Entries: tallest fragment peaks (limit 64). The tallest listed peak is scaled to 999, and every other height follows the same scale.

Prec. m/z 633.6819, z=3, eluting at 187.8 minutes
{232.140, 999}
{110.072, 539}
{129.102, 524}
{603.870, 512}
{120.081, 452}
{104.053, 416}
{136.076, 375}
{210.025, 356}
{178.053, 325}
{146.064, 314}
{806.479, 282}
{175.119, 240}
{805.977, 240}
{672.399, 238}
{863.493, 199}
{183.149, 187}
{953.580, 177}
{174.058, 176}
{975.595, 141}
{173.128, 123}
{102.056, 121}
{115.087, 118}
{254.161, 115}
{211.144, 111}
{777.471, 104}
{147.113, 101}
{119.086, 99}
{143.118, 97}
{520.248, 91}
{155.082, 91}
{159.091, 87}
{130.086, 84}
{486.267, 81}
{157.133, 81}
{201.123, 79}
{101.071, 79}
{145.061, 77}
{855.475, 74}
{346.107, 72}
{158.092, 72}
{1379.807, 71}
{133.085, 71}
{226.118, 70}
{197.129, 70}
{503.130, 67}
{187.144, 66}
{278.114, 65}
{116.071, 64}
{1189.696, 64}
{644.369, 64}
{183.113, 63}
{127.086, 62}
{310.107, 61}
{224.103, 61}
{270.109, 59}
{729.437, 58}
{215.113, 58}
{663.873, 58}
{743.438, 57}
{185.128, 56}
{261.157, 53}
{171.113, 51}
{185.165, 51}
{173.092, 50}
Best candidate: [+43.0058]-MNGPLHPRPLVALLDGR, probability 0.99
PTMs: carbamylation on the N-terminus | Chemical formula: C83H139N27O22S | Calculated monoisotopic mass: 1898.0309 Da | Precursor error: -3.7 ppm | Matched intensity: 40% | Order not shown by the fragments: M1-N2, P4-L5, P7-R8, P9-L10, A12-D15
Labelled peaks:
{232.140, 999} = y2+
{110.072, 539} = imm. H
{129.102, 524} = ?
{603.870, 512} = y11++
{120.081, 452} = ?
{104.053, 416} = imm. M
{136.076, 375} = ?
{210.025, 356} = ?
{178.053, 325} = ?
{146.064, 314} = ?
{806.479, 282} = y15++ isotope
{175.119, 240} = y1+
{805.977, 240} = y15++
{672.399, 238} = y12++
{863.493, 199} = ?
{183.149, 187} = ?
{953.580, 177} = y9+
{174.058, 176} = ?
{975.595, 141} = ?
{173.128, 123} = ?
{102.056, 121} = ?
{115.087, 118} = ?
{254.161, 115} = ?
{211.144, 111} = ?
{777.471, 104} = y14++
{147.113, 101} = ?
{119.086, 99} = ?
{143.118, 97} = ?
{520.248, 91} = ?
{155.082, 91} = ?
{159.091, 87} = ?
{130.086, 84} = ?
{486.267, 81} = ?
{157.133, 81} = ?
{201.123, 79} = ?
{101.071, 79} = ?
{145.061, 77} = ?
{855.475, 74} = ?
{346.107, 72} = ?
{158.092, 72} = y1-NH3+
{1379.807, 71} = ?
{133.085, 71} = ?
{226.118, 70} = ?
{197.129, 70} = ?
{503.130, 67} = ?
{187.144, 66} = ?
{278.114, 65} = ?
{116.071, 64} = ?
{1189.696, 64} = y11-NH3+
{644.369, 64} = y6+
{183.113, 63} = ?
{127.086, 62} = ?
{310.107, 61} = ?
{224.103, 61} = ?
{270.109, 59} = ?
{729.437, 58} = ?
{215.113, 58} = y2-NH3+
{663.873, 58} = ?
{743.438, 57} = y7+
{185.128, 56} = ?
{261.157, 53} = ?
{171.113, 51} = ?
{185.165, 51} = ?
{173.092, 50} = ?

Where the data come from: Sample origin: Homo sapiens. Sample conditions: material: peripheral blood mononuclear cells; treatment: untreated control; extract: cytoplasmic proteins; method: LC-MS/MS, Q Exactive. Dissociation method: HCD.